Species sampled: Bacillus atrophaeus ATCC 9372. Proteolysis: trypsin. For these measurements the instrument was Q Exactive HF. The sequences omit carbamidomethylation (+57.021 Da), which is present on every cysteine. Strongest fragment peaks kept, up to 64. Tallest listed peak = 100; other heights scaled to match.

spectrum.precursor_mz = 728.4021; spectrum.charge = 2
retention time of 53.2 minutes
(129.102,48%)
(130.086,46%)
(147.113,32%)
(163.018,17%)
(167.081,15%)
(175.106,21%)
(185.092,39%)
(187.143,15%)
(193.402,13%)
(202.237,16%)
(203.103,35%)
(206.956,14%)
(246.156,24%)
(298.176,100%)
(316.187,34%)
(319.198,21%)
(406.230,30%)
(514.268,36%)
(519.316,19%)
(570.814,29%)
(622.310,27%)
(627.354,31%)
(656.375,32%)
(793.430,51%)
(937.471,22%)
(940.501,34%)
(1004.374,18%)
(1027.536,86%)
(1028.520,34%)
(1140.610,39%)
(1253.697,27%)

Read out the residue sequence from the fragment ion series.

The precursor sits at m/z 728.4021 with charge 2+, so the neutral mass is 1454.790 Da.

We read the y series from the C-terminus, starting from water plus a proton (19.018):
y1 147.113: +128.095 = K
y3 319.198: +172.085 = a gap that may be A + T (this step gives no order)
y4 406.230: +87.032 = S
y5 519.316: +113.086 = L/I
y6 656.375: +137.059 = H
y7 793.430: +137.055 = H
y8 940.501: +147.071 = F
y9 1027.536: +87.035 = S
y10 1140.610: +113.074 = L/I
y11 1253.697: +113.087 = L/I
From the final y ion to the full peptide (MH+): 202.10 = perhaps T + T

The b series goes from the N-terminus, and its starting value is a proton (1.007):
b2 203.103: +202.096 = a gap that may be A + M, or T + T (this step gives no order)
b3 316.187: +113.084 = L/I

Partial sequence: (202.096 Da)LLSFHHLS(172.085 Da)K. Mass does not tell L from I, so L stands for either.

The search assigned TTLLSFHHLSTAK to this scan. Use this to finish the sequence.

TT weighs 202.095, for the gap of 202.096.
TA weighs 172.085, for the gap of 172.085.
The peptide's calculated mass is 1454.788 Da.

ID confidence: 99%
Annotated peaks: 129.102 y1-H2O+, 130.086 y1-NH3+, 147.113 y1+, 175.106 a2+, 185.092 b2-H2O+, 203.103 b2+, 298.176 b3-H2O+, 316.187 b3+, 319.198 y3+, 406.230 y4+, 514.268 y9++, 519.316 y5+, 570.814 y10++, 627.354 y11++, 656.375 y6+, 793.430 y7+, 940.501 y8+, 1027.536 y9+, 1140.610 y10+, 1253.697 y11+